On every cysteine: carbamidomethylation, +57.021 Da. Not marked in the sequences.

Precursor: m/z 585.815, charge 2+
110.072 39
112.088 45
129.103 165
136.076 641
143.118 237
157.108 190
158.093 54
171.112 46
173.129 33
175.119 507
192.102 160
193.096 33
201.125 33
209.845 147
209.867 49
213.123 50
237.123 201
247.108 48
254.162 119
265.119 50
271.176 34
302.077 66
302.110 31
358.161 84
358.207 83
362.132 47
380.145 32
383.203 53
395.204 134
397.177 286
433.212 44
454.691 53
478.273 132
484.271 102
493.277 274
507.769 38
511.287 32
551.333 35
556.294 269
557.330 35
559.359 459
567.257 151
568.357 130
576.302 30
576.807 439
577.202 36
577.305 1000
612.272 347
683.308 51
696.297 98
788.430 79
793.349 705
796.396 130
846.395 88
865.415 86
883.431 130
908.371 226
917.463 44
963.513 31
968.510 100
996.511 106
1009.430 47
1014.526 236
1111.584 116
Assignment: RPENDAISIR
Match confidence: very strong, 99%
Could also be: none in contention
Modifications: none | Molecular formula: C48H83N17O17 | From protein: Fe-S cluster assembly ATPase SufC (BSQ49_06985, A0A3Q8CXP5) | Protein positions: 109-118 | Taxon: Liquorilactobacillus hordei | Neutral mass: 1169.615 Da | Order not fixed by the main ion series: N4-D5
Ions assigned:
- imm. R-NH3, 112.088
- y1-H2O, 157.108
- y1-NH3, 158.093
- internal IS-CO, 173.129
- y1, 175.119
- internal IS, 201.125
- b2, 254.162
- y2-NH3, 271.176
- y3-NH3, 358.207
- b3, 383.203
- b8-H2O++, 433.212
- y9++, 507.769
- y5, 559.359
- precursor-H2O++, 576.807
- precursor-NH3++, 577.305
- b5, 612.272
- b6, 683.308
- y7, 788.430
- b7, 796.396
- b8-H2O, 865.415
- b8, 883.431
- y8, 917.463
- b9, 996.511
- y9, 1014.526
Probably mixed in: YTDPEGDYGR, 2+, precursor 586.75. Ions: b2 265.119, b3 380.145, y3 395.204, y5 567.257, y6 696.297, y7 793.349, y8 908.371, y9 1009.430

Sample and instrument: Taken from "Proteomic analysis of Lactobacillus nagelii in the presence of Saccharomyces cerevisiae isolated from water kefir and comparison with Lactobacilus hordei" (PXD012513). Sample details: organism: Liquorilactobacillus hordei; strain: TMW 1.1822; material: whole culture cells; treatment: none (single culture); time: 10 hour; medium: water kefir medium. Enzyme: trypsin. Instrument: Q Exactive HF; fragmentation: HCD.